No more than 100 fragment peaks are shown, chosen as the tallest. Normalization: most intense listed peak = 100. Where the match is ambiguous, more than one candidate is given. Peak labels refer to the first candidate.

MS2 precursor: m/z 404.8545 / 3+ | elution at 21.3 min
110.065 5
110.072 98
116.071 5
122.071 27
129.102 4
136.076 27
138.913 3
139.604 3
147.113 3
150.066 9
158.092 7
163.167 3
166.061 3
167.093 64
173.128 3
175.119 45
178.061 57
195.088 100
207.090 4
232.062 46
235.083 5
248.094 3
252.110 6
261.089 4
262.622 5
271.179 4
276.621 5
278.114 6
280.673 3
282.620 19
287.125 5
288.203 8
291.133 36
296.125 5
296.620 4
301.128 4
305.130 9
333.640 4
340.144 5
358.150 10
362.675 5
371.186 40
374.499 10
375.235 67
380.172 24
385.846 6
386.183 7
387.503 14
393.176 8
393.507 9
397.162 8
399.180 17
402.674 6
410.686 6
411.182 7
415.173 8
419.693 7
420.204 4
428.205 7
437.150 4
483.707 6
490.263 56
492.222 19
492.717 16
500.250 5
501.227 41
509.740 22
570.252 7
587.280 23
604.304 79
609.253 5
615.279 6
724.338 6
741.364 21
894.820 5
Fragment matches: 175.12 y1 +R, 288.20 y2 +L, 375.24 y3 +S, 490.26 y4 +D, 604.30 y5 +N, 741.36 y6 +H, 371.19 y6(2+), 428.21 y7(2+) +N, 509.74 y8(2+) +Y, 385.85 y9(3+) +H, 195.09 b2 +GH, 358.15 b3 +Y, 609.25 b5 +NH, 305.13 b5(2+), 158.09 y1-NH3, 271.18 y2-NH3, 587.28 y5-NH3, 724.34 y6-NH3, 362.68 y6-NH3(2+), 419.69 y7-NH3(2+), 501.23 y8-NH3(2+), 340.14 b3-H2O, 296.13 b5-H2O(2+), 296.62 b5-NH3(2+), 167.09 a2, 399.18 precursor-NH3(3+), 252.11 int(NH), 278.11 int(YN), 301.13 int(HY), 415.17 int(HYN), 110.07 Imm-H, 136.08 Imm-Y, 386.18 y9(3+) 13C
Suggested sequence: GHYNHNDSLR
Match confidence: 0.99
Other candidates: n/a
Elemental formula: C50H73N19O17 | Cleavages seen: 9 of 9 | Precursor neutral mass: 1211.542 Da | Residues the ladder does not order: none

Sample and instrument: Sample species: Homo sapiens. The method of fragmentation was HCD.